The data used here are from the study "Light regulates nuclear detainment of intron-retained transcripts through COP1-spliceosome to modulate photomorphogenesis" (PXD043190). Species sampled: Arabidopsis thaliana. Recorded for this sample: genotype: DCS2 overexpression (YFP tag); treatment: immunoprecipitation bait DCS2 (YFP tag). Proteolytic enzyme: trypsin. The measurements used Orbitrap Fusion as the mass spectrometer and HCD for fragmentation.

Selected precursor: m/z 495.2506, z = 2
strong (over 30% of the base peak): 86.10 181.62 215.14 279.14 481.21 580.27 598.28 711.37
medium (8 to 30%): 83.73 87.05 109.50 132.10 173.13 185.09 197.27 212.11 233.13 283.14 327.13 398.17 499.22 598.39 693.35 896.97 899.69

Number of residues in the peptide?
9 residues.

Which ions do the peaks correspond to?
132.10 -> y1 +L; 279.14 -> y2 +M[Oxidation]; 327.13 -> b3 +DPN; 398.17 -> b4 +A; 499.22 -> b5 +T; 598.28 -> b6 +V; 711.37 -> b7 +I; 215.14 -> y2-CH4SO; 481.21 -> b5-H2O; 580.27 -> b6-H2O; 693.35 -> b7-H2O; 185.09 -> a2; 212.11 -> int(PN); 86.10 -> imm L/I; 87.05 -> imm N

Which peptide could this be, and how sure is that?
* DPNATVIM[Oxidation]L | high

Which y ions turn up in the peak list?
y1 and y2.

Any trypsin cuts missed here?
It has none.

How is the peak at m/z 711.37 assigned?
Peak at m/z 711.37, assigned b7: the first 7 residues (DPNATVI), charge 1+.